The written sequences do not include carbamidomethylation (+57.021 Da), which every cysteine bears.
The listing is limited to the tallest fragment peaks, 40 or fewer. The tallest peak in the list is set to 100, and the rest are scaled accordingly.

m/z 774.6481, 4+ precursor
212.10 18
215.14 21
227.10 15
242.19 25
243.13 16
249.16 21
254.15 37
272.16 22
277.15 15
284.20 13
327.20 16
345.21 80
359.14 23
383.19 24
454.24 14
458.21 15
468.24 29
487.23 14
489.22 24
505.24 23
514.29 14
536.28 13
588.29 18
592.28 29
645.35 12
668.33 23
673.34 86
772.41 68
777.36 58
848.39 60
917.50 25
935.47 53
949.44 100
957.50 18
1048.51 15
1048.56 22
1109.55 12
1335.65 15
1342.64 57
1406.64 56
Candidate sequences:
1) ALVDHHVYLEGTLLKPNM(ox)VTAGQSCPTK: 0.99
Modified residues: oxidation on M18; Chemical formula: C135H219N37O42S2; Theoretical neutral mass: 3094.5580 Da; Backbone bonds with an ion: 14 of 27; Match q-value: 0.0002; Neutral mass: 3094.563 Da; Order taken from the database: A1-V3, D4-H5, E10-K15, P16-M18, G22-Q23, P26-K28
What each peak is: PN internal (212.10), TL internal (215.14), LK internal (242.19), LE internal (243.13), YL-CO internal (249.16), GTL-H2O internal (254.15), GTL internal (272.16), YL internal (277.15), b_3 (284.20), y_3-H2O (327.20), y_3 (345.21), PNM(ox) internal (359.14), PNM(ox)V internal (458.21), b_8 2+ (468.24), y_4-H2O (487.23), VDHH internal (489.22), y_4 (505.24), b_5 (536.28), y_5 (592.28), a_6 (645.35), b_6 (673.34), b_7 (772.41), y_7 (777.36), y_8 (848.39), b_8 (935.47), y_9 (949.44), y_10 (1048.51), b_9 (1048.56), y_13-CH4SO (1342.64), y_13 (1406.64)

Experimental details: Cleavage enzyme: trypsin. Instrument of acquisition: Q Exactive.